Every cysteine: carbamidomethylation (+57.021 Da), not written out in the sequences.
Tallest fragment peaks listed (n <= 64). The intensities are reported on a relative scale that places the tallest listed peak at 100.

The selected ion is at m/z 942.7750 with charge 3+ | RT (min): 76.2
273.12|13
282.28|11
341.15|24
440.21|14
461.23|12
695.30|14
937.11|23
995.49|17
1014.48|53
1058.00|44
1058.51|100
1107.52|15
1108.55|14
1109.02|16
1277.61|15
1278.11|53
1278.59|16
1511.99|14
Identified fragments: y4 (461.23); y9 (1108.55); y18++ (1014.48); y19++ +S (1058.00); y20++ +V (1107.52); y23++ +PDQ (1277.61); b3 +QGS (273.12); b10 (995.49); b7-NH3 (695.30); precursor-NH3+++ (937.11); int PDQ (341.15); int PDQV (440.21); y19++ isotope (1058.51)
Matches:
1. QGSPDQVSPVSEMTSTSLYQDKQEGK (prob. 90%)
Calculated mass: 2825.3025 Da; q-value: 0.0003; Source protein: Microtubule-associated protein 1B (MAP1B, P46821); Position in protein: 1436-1461; Taxon: Homo sapiens; Neutral mass: 2825.303 Da; Residues whose order the peaks leave open: Q1-S3, P4-Q6, P9-V10, S11-S17, L18-K22, Q23-K26

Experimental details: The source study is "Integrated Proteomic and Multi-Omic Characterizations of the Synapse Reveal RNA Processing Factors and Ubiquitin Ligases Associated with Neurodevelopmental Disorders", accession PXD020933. The study covers Homo sapiens and Mus musculus. PSD fractionation (sucrose/Triton/deoxycholate) or antibody immunoprecipitation from cortex lysate; SDS-PAGE, gel slices trypsin-digested, peptides extracted, stage-tip desalting; nanoLC (EASY-nLC1200) on Q Exactive Plus Orbitrap. Experimental condition: material: fetal cortex; time: third trimester; extract: postsynaptic density fraction. Digestion was done with trypsin. Fragmentation used: HCD.